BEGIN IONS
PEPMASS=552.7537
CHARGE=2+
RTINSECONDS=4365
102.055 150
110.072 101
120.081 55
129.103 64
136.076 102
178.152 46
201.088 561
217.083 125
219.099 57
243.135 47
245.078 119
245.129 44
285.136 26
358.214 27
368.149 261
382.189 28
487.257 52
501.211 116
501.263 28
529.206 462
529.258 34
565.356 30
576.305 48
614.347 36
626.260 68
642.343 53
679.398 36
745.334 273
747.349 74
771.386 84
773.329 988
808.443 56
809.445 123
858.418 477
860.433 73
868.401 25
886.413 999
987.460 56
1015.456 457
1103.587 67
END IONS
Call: DEFHPFIEA [0.99]
Mods: none
Molecular formula: C52H69N11O16
Precursor error: +0.4 ppm
Bonds covered: 6 of 8
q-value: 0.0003
Order not shown by the fragments: D1-E2, F3-H4
Peak assignments: 219.099 -> y2 | 576.305 -> y5 | 860.433 -> y7 | 245.078 -> b2 | 529.206 -> b4 | 626.260 -> b5 | 773.329 -> b6 | 886.413 -> b7 | 1015.456 -> b8 | 201.088 -> y2-18 | 868.401 -> b7-18 | 217.083 -> a2 | 501.211 -> a4 | 745.334 -> a6 | 858.418 -> a7 | 987.460 -> a8 | 243.135 -> internal-IE | 245.129 -> internal-PF | 285.136 -> internal-FH | 358.214 -> internal-PFI | 382.189 -> internal-FHP | 487.257 -> internal-PFIE | 529.258 -> internal-FHPF | 102.055 -> immonium E | 110.072 -> immonium H | 120.081 -> immonium F

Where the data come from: Derived from Homo sapiens. Sample details: strain: HCT116; material: colon cancer cells. Digestion protocol: none (no protease). Instrument = Orbitrap Fusion Lumos.